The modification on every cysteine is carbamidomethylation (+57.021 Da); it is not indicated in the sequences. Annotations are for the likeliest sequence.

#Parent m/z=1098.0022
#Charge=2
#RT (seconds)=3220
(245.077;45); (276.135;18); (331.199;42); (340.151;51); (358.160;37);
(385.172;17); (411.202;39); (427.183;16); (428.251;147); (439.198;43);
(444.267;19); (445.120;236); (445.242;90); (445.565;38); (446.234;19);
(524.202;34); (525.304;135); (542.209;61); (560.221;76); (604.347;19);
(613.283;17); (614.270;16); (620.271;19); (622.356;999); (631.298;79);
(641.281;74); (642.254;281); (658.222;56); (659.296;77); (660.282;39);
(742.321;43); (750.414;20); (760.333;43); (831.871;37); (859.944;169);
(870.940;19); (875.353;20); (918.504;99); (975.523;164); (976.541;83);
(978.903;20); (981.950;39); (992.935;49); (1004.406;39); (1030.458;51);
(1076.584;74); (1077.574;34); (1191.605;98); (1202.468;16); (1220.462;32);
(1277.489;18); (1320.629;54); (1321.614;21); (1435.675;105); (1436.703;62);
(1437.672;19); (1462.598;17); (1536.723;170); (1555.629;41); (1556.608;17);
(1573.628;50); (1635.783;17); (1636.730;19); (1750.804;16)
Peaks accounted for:
* 622.356 = y6
* 1536.723 = y15
* 975.523 = y10
* 428.251 = y4
* 525.304 = y5
* 1435.675 = y14
* 918.504 = y9
* 1191.605 = y12
* 631.298 = a6
* 659.296 = b6
* 560.221 = b5
* 641.281 = b6-H2O
* 1076.584 = y11
* 542.209 = b5-H2O
* 1320.629 = y13
* 340.151 = b3-H2O
* 1573.628 = b15
* 245.077 = b2
* 742.321 = b7-H2O
* 760.333 = b7
* 331.199 = y3
* 1555.629 = b15-H2O
* 1004.406 = b9
* 358.160 = b3
* 1220.462 = b11
* 875.353 = b8
* 750.414 = y7
* 604.347 = y6-H2O
* 1277.489 = b12
* 1635.783 = y16
* 1556.608 = b15-NH3
* 1202.468 = b11-H2O
* 1750.804 = y17
* 427.183 = b4-H2O
Leading candidate: EDLSDVTDEDTGPAQPPPPSK
Probability: 0.99
Mods: none; Chemical formula: C92H143N23O39; Precursor error: -0.7 ppm; Cleavages seen: 16 of 20; Order taken from the database: E1-D2, P13-A14, P19-K21

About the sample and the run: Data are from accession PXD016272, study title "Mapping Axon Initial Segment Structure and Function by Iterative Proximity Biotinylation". Sample from Rattus norvegicus. Proteins were subjected to digestion with trypsin. Fragmentation method: HCD.